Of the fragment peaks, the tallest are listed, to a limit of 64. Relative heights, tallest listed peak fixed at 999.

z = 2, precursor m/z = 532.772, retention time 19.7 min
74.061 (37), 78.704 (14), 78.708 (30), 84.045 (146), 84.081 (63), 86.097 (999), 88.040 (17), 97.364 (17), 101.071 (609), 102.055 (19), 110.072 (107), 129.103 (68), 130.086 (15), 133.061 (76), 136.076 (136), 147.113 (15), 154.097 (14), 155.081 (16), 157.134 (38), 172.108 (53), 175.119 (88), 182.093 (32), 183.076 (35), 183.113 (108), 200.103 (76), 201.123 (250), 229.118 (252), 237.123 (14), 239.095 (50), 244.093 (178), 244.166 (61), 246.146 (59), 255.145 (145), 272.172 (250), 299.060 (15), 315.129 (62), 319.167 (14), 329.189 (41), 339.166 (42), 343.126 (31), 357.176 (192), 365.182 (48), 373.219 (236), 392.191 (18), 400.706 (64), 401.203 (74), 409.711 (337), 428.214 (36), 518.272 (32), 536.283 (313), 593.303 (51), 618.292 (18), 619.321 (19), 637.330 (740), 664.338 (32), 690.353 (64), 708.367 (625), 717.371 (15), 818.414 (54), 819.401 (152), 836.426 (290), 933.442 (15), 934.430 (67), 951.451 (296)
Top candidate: LDQATYTPR
Estimated confidence: 99%
PTMs: none
Calculated mass: 1063.5298 Da
Explained intensity: 84%
Source protein: Large ribosomal subunit protein uL5 (rplE, A1B039)
Location: 2-10
Precursor neutral mass: 1063.529 Da
Order not shown by the fragments: none
Labelled peaks:
mz,ion
86.097,immonium L/I
637.330,y5
708.367,y6
101.071,immonium Q
409.711,y7-H2O 2+
536.283,y4
951.451,y8
836.426,y7
229.118,b2
201.123,a2
272.172,y2
373.219,y3
357.176,b3
244.093,int. DQ
819.401,y7-NH3
84.045,immonium Q-NH3
255.145,y2-NH3
136.076,immonium Y
175.119,y1
200.103,int. QA
934.430,y8-NH3
690.353,y6-H2O
315.129,int. DQA
818.414,y7-H2O
172.108,int. QA-CO
339.166,b3-H2O
74.061,immonium T
428.214,b4
518.272,y4-H2O
619.321,y5-H2O
88.040,immonium D
933.442,y8-H2O
319.167,y5 2+

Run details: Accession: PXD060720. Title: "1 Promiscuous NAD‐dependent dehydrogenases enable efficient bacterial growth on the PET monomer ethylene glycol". Sampled organism(s): Paracoccus denitrificans SD1. Conditions of this sample: material: cells. Cleaved with trypsin. Mass spectrometer: Orbitrap Exploris 480. Fragmentation method: HCD.